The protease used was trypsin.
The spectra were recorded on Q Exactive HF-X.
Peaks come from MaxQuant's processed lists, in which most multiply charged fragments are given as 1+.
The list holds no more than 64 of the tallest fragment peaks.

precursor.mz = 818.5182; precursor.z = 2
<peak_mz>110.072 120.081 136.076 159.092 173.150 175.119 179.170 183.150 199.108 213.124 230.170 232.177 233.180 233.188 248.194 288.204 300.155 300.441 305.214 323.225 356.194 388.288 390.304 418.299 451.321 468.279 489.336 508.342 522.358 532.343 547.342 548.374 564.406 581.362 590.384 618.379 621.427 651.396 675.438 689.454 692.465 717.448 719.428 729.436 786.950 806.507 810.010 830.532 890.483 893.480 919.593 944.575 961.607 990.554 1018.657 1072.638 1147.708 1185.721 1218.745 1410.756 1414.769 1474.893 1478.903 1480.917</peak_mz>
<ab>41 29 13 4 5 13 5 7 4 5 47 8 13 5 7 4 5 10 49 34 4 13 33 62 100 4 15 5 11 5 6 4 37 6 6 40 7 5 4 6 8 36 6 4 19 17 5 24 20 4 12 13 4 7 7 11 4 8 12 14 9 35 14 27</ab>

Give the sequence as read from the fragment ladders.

A precursor at m/z 818.5182 with charge 2+ means a neutral mass of 1635.022 Da.

y ions: C-terminus first, starting mass water plus a proton (19.018):
y1 451.321: +432.303 = K(+304.21)
y2 564.406: +113.085 = L/I
y3 692.465: +128.059 = Q
y4 806.507: +114.042 = N
y5 919.593: +113.086 = L/I
y6 1018.657: +99.064 = V
y7 1147.708: +129.051 = E
y8 1218.745: +71.037 = A
From the final y ion to the full peptide (MH+): 417.28 = L/I with the terminal +304.21

Here is the b series, read from the N-terminus and starting from a proton (1.007):
b1 418.299: +417.292 = L/I with the terminal +304.21
b2 489.336: +71.037 = A
b3 618.379: +129.043 = E
b4 717.448: +99.069 = V
b5 830.532: +113.084 = L/I
b6 944.575: +114.043 = N
b7 1072.638: +128.063 = Q
b8 1185.721: +113.083 = L/I
What is left from the last b ion to MH+ less water: 432.30 = K(+304.21)

The match is [TMTpro]-IAEVLNQLK[TMTpro] (calculated mass 1635.022 Da). Note that the steps do not separate L from I.

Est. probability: 0.99
Fragment assignments: 300.155 [int(AEV)] | 305.214 [cleaved tag] | 356.194 [int(LNQ)] | 390.304 [a1] | 418.299 [b1] | 451.321 [y1] | 489.336 [b2] | 564.406 [y2] | 590.384 [a3] | 618.379 [b3] | 675.438 [y3-NH3] | 689.454 [a4] | 692.465 [y3] | 717.448 [b4] | 806.507 [y4] | 810.010 [p-NH3 2+] | 830.532 [b5] | 919.593 [y5] | 944.575 [b6] | 1018.657 [y6] | 1072.638 [b7] | 1147.708 [y7] | 1185.721 [b8] | 1218.745 [y8]